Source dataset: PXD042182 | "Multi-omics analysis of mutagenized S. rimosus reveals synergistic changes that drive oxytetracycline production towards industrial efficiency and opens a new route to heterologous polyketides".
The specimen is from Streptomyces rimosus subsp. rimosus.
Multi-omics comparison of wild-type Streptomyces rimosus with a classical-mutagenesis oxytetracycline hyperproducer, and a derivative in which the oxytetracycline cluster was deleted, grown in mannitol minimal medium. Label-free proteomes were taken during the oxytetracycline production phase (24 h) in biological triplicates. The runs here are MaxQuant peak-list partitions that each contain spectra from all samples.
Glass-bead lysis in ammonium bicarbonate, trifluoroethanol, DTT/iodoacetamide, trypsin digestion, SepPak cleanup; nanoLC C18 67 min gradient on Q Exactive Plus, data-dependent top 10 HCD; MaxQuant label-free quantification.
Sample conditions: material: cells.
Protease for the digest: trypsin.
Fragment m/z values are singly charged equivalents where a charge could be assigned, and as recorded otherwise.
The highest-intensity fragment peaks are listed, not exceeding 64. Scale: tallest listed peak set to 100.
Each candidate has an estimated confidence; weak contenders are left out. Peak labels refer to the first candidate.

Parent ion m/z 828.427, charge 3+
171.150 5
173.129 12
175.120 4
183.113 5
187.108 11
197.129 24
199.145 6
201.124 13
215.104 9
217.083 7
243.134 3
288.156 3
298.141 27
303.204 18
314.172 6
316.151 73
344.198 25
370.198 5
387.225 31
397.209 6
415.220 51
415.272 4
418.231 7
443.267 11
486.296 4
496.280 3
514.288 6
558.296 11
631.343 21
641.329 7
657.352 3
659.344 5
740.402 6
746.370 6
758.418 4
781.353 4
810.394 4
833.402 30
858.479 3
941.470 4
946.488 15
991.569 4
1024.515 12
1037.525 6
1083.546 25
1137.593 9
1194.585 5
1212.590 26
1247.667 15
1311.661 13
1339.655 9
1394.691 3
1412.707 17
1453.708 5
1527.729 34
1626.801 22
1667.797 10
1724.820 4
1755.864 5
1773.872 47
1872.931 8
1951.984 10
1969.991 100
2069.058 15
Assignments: {"1969.991": "y19+", "316.151": "b3+", "415.220": "b4+", "1773.872": "y17+", "1527.729": "y15+", "387.225": "a4+", "833.402": "y9+", "298.141": "b3-H2O+", "1212.590": "y12+", "1083.546": "y11+", "344.198": "internal PVF", "197.129": "internal VP", "1626.801": "y16+", "631.343": "y7+", "303.204": "y3+", "1412.707": "y14+", "2069.058": "y20+", "946.488": "y10+", "201.124": "b2+", "1311.661": "y13+", "173.129": "a2+", "1024.515": "b20-H2O++", "558.296": "internal PVFVD", "443.267": "internal VPVF", "187.108": "internal DV-CO", "1951.984": "y19-H2O+", "215.104": "internal DV", "1872.931": "y18+", "217.083": "internal TD", "418.231": "y4+", "199.145": "internal VV", "397.209": "b4-H2O+", "746.370": "y8+", "514.288": "b5+", "314.172": "internal DVV", "183.113": "b2-H2O+", "1755.864": "y17-H2O+", "1194.585": "y12-H2O+", "659.344": "internal PVFVDT", "171.150": "internal VV-CO", "486.296": "a5+", "1394.691": "y14-H2O+", "496.280": "b5-H2O+", "288.156": "a3+"}
Top candidate: VTDVVPVFVDTVEHISDGGVDGVK [0.99]
Elemental formula: C110H175N27O38; Theoretical neutral mass: 2482.2591 Da; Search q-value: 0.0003; Order not fixed by the main ion series: V1-T2, G18-V20, G22-K24